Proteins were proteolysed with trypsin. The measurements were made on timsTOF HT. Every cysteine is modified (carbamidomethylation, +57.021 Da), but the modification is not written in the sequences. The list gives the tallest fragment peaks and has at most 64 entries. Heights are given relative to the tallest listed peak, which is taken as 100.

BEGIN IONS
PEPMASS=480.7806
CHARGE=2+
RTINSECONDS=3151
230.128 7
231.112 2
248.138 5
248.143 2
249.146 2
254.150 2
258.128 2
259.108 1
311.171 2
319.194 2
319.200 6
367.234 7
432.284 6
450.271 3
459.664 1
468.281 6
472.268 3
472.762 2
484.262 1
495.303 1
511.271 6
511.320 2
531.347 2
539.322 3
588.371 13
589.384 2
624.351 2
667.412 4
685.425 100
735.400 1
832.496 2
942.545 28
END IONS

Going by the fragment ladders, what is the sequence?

The 2+ precursor at m/z 480.7806 corresponds to a neutral mass of 959.547 Da.

y ions read from the C-terminal end; the starting point is water plus a proton (19.018):
y ion 319.200: +300.182 = a gap, not read here
y ion 432.284: +113.084 = L/I
y ion 531.347: +99.063 = V
y ion 588.371: +57.024 = G
y ion 685.425: +97.054 = P
y ion 832.496: +147.071 = F
Whole peptide (MH+) minus the last y ion: 128.06 = Q

These steps get as far as QFPGVL<300.182>, leaving the gaps open. Read L as L or I.

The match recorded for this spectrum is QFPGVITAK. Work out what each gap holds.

TAK weighs 300.180, for the gap of 300.182.
Whole peptide: calculated 959.544 Da, measured 959.547.

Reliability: 99%
Annotation: 248.14: a2 | 254.15: internal PGV | 258.13: b2-H2O | 259.11: b2-NH3 | 319.20: y3 | 367.23: internal PGVI | 432.28: y4 | 468.28: internal PGVIT | 472.27: precursor-NH3++ | 511.27: b5-H2O | 531.35: y5 | 539.32: internal PGVITA | 588.37: y6 | 624.35: b6-H2O | 667.41: y7-H2O | 685.43: y7 | 832.50: y8